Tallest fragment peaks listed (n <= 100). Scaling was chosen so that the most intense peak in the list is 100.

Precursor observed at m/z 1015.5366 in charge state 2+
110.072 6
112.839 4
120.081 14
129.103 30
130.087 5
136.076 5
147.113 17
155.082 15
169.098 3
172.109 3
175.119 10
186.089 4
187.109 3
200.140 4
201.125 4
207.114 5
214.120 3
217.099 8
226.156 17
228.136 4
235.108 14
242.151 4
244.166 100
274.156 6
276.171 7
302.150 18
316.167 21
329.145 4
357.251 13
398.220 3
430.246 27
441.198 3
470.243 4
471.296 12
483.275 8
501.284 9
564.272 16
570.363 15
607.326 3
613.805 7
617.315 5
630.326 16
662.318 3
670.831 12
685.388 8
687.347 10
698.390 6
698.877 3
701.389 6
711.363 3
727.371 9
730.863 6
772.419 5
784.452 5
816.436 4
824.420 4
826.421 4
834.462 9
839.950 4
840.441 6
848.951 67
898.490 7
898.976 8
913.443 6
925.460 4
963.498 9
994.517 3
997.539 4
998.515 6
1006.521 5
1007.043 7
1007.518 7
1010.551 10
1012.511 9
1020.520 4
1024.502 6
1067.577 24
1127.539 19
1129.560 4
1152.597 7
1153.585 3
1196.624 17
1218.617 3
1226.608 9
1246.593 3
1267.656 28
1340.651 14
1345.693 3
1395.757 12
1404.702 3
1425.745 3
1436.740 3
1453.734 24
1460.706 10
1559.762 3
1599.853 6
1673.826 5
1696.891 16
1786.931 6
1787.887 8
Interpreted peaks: {"147.113": "y1", "244.166": "y2", "357.251": "y3", "471.296": "y4", "570.363": "y5", "685.388": "y6", "784.452": "y7", "1010.551": "y9", "1067.577": "y10", "1196.624": "y11", "1267.656": "y12", "1395.757": "y13", "698.390": "y13 2+", "1599.853": "y15", "1696.891": "y16", "848.951": "y16 2+", "898.490": "y17 2+", "235.108": "b2", "834.462": "b8", "963.498": "b9", "1020.520": "b10", "1246.593": "b12", "1345.693": "b13", "1460.706": "b14", "730.863": "b14 2+", "1559.762": "b15", "1673.826": "b16", "1786.931": "b17", "129.103": "y1-H2O", "130.087": "y1-NH3", "226.156": "y2-H2O", "839.950": "y16-H2O 2+", "840.441": "y16-NH3 2+", "217.099": "b2-H2O", "316.167": "b3-H2O", "470.243": "b5-H2O", "617.315": "b6-H2O", "816.436": "b8-H2O", "207.114": "a2", "1218.617": "a12", "1006.521": "prec-H2O 2+", "155.082": "internal-PG", "169.098": "internal-SV-H2O", "187.109": "internal-SV", "200.140": "internal-KA", "214.120": "internal-VN", "228.136": "internal-NL", "276.171": "internal-FK", "302.150": "internal-PGF", "329.145": "internal-DVN", "430.246": "internal-PGFK", "441.198": "internal-PEVD", "501.284": "internal-PGFKA", "630.326": "internal-PGFKAE", "120.081": "Imm-F"}
Peptide candidates:
1. FSVPGFKAEGPEVDVNLPK 99%
Molecular formula: C94H144N22O28 | Calculated mass: 2029.0520 Da | Backbone bonds with an ion: 15 of 18 | Source protein: Neuroblast differentiation-associated protein AHNAK (AHNAK, Q09666) | Location: 757-775 | Species: Homo sapiens

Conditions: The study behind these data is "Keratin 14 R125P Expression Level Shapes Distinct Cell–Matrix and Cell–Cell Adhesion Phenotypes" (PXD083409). Species sampled: Homo sapiens. Experimental condition: material: integrin adhesion complexes from keratinocytes; time: 72 h culture; extract: DTBP-crosslinked integrin adhesion complex isolation, in-gel trypsin digestion. The sample was digested using trypsin. Tandem mass spectra were obtained on Q Exactive HF.